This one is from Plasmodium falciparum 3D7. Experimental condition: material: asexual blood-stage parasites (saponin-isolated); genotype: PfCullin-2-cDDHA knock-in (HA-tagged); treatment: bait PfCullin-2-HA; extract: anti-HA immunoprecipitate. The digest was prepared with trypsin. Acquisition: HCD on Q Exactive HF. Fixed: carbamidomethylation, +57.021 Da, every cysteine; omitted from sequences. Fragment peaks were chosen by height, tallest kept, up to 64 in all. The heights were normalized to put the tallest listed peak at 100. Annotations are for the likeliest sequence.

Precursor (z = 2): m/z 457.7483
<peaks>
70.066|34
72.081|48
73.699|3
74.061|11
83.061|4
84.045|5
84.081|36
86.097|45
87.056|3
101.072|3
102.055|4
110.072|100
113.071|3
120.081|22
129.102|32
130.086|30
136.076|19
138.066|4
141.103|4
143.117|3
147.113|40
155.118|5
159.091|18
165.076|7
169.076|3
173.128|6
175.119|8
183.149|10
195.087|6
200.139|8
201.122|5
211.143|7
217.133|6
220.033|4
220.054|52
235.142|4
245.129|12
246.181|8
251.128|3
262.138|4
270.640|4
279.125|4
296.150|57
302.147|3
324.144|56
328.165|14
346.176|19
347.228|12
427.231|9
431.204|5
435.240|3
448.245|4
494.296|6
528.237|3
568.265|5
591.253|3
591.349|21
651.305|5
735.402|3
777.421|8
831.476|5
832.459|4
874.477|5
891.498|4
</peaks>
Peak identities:
147.113	y1
246.181	y2
347.228	y3
494.296	y4
591.349	y5
777.421	y6
324.144	b2
568.265	b4
129.102	y1-18
130.086	y1-17
651.305	b5-18
296.150	a2
173.128	int. TV-28
201.122	int. TV
217.133	int. PF-28
245.129	int. PF
328.165	int. PFT-18
346.176	int. PFT
431.204	int. WPF
70.066	P immonium
72.081	V immonium
74.061	T immonium
84.081	K-17 immonium
110.072	H immonium
120.081	F immonium
159.091	W immonium
What it could be:
1) HWPFTVK (99%)
Modified residues: none; Elemental formula: C46H63N11O9; Cleavages seen: 6 of 6; From protein: Heat shock 70 kDa protein (P11144); Position in protein: 100-106; Taxon: Plasmodium falciparum; Neutral mass: 913.482 Da